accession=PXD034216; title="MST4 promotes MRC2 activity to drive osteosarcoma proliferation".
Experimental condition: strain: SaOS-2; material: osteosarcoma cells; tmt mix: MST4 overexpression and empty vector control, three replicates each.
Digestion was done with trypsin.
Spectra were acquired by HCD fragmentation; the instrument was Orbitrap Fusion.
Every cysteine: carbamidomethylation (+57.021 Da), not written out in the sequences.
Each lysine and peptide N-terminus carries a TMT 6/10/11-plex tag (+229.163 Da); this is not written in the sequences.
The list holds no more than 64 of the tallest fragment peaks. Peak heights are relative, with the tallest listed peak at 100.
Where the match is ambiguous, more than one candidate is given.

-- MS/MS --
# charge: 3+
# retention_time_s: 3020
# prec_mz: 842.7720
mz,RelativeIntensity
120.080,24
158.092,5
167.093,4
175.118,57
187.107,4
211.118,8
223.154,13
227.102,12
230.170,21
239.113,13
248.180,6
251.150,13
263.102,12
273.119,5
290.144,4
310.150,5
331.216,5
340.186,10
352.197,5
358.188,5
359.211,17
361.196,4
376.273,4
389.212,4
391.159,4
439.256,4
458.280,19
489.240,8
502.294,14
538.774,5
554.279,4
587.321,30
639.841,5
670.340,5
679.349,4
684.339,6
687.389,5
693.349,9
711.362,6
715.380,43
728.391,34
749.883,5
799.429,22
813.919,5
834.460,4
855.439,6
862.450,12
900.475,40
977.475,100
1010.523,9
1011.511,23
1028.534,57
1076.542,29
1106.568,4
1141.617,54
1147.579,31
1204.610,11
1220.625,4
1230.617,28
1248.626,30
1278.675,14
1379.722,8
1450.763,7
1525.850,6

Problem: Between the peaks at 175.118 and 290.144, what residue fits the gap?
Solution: The residue mass of aspartate (D) is 115.027, which matches the gap of 115.026.

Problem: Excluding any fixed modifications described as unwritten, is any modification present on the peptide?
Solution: No, there is none to report.

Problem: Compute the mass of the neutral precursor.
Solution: Neutral mass: 2525.294 Da; formula: (m/z − 1.00728) × 3.

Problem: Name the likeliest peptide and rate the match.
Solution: EVEQFDVATHLQTAPELVDR
Posterior probability: 0.99

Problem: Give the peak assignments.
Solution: 175.118 = y1 | 290.144 = y2 | 389.212 = y3 | 502.294 = y4 | 728.391 = y6 | 799.429 = y7 | 900.475 = y8 | 1028.534 = y9 | 1141.617 = y10 | 1278.675 = y11 | 639.841 = y11++ | 1379.722 = y12 | 1450.763 = y13 | 359.211 = b1 | 458.280 = b2 | 587.321 = b3 | 715.380 = b4 | 862.450 = b5 | 977.475 = b6 | 1076.542 = b7 | 1147.579 = b8 | 1248.626 = b9 | 693.349 = b10++ | 749.883 = b11++ | 813.919 = b12++ | 158.092 = y1-NH3 | 273.119 = y2-NH3 | 711.362 = y6-NH3 | 1010.523 = y9-H2O | 1011.511 = y9-NH3 | 1230.617 = b9-H2O | 684.339 = b10-H2O++ | 855.439 = b13-H2O++ | 331.216 = a1 | 687.389 = a4 | 1220.625 = a9 | 211.118 = int. TH-CO | 223.154 = int. HL-CO | 227.102 = int. PE | 239.113 = int. TH | 251.150 = int. HL | 263.102 = int. FD | 310.150 = int. ATH | 340.186 = int. PEL | 352.197 = int. THL | 391.159 = int. QFD | 439.256 = int. PELV | 554.279 = int. PELVD | 120.080 = imm. F | 230.170 = intact tag